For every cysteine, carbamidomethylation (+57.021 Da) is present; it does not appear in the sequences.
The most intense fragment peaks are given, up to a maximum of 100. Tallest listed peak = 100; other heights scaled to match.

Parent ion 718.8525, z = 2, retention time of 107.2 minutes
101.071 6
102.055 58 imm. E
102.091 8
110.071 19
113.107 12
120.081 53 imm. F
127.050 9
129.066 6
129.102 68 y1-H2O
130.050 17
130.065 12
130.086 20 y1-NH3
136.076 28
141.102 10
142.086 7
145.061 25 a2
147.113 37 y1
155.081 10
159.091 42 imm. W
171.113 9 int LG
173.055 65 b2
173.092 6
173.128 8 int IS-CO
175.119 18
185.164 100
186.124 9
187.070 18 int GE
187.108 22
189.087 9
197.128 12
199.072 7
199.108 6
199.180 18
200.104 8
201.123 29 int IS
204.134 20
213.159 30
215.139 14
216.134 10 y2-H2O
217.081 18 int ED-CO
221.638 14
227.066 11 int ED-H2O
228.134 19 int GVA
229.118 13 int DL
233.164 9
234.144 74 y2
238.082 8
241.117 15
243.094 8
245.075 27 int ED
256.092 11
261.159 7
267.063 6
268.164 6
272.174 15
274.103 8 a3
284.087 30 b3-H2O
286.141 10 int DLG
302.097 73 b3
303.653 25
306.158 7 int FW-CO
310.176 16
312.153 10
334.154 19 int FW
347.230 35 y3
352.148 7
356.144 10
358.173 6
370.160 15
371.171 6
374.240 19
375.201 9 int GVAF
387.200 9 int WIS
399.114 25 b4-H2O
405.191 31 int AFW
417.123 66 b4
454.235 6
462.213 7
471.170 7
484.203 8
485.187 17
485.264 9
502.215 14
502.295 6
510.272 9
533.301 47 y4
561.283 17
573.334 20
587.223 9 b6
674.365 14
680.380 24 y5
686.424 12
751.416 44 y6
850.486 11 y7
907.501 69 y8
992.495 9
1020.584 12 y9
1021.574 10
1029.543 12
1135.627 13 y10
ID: N[+0.9840]GEDLGVAFWISK
Probability: 0.99
Calculated mass: 1435.6983 Da | Mass error: -5.5 ppm | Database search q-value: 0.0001 | Source protein: Heterogeneous nuclear ribonucleoprotein U-like protein 2 (HNRNPUL2, Q1KMD3) | Protein positions: 379-391 | Order not shown by the fragments: N1-G2

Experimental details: The study covers Caenorhabditis elegans and Homo sapiens. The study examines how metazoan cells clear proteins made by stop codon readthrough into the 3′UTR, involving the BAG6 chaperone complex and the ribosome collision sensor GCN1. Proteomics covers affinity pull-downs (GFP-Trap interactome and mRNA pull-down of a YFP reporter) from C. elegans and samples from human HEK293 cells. Digestion protease: trypsin. Instrument used: Q Exactive HF. Fragmentation used: HCD.